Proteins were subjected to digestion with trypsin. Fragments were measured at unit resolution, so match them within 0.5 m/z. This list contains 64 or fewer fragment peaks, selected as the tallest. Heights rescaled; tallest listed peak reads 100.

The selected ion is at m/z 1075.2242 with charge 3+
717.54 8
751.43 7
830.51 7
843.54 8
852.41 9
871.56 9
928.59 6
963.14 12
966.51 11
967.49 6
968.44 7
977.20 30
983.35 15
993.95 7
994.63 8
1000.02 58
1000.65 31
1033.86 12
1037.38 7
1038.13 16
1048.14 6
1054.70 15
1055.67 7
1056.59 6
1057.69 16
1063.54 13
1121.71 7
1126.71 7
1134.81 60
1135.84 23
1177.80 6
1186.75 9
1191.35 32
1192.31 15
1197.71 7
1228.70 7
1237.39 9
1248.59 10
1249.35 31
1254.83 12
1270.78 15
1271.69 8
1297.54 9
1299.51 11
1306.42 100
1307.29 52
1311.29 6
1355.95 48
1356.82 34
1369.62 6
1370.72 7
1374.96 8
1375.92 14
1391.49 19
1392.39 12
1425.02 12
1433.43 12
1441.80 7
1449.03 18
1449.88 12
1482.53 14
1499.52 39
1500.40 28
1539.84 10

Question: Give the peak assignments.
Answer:
1306.42: y23++
1134.81: y20++
1000.02: y27+++
1355.95: y24++
1499.52: y27++
1191.35: y21++
977.20: y17++
1391.49: y25++
1449.03: y26++
1057.69: b10
1054.70: y9
1270.78: y11
1482.53: b27++
1033.86: y18++
966.51: y26+++
1248.59: y22++
871.56: y23+++
717.54: y6
843.54: b8
1055.67: y9 isotope
1197.71: b22++
830.51: y7
1369.62: y12

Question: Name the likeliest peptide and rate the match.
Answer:
- ILTDAVDDITTIHDFLAVSESHILEDVNK	probable

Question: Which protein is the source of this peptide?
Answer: Catenin alpha-2 (CGI_10024442, K1QV87), residues 495 to 523 (other genes whose proteins hold it: 4).

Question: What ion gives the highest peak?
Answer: The ion y23++ accounts for m/z 1306.42: the last 23 residues (DDITTIHDFLAVSESHILEDVNK), charge 2+.

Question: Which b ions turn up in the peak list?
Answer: b8, b10, b22 and b27.